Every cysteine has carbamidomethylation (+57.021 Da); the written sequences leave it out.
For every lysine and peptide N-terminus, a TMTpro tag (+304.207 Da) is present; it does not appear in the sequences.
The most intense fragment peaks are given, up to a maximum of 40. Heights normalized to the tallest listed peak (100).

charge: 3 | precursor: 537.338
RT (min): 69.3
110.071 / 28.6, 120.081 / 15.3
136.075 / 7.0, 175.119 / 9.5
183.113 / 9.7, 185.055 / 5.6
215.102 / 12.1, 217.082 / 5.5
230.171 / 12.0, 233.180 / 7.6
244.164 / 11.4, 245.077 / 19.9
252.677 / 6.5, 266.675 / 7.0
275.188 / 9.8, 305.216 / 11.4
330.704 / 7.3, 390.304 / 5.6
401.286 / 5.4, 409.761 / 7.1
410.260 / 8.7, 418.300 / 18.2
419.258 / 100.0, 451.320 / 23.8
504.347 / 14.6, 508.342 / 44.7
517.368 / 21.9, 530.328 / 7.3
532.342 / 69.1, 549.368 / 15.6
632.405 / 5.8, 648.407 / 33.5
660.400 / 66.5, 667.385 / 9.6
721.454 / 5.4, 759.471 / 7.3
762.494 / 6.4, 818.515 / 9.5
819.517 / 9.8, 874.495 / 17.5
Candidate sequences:
* LVMLGAGGVGK (confidence 0.99)
Modifications: only the fixed ones
Elemental formula: C60[13C]14H130N14[15N]4O18S
Monoisotopic mass: 1608.9882 Da
Matched intensity: 26%
Bonds covered: 7 of 10
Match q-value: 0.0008
Protein: GTP-binding protein Rit1 (RIT1, Q92963)
Observed mass: 1608.992 Da
Residues the ladder does not order: L4-G5, G7-V9
Fragment ions:
mz,ion
305.216,tag ion
390.304,a1
418.300,b1
451.320,y1
508.342,y2
517.368,b2
648.407,b3
721.454,y5
818.515,b5
819.517,b5 iso1

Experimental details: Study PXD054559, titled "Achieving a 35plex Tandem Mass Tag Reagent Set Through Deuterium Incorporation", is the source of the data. The specimen is from Homo sapiens. Sample details: material: cells. Proteins were cut into peptides with trypsin. Dissociation method: HCD.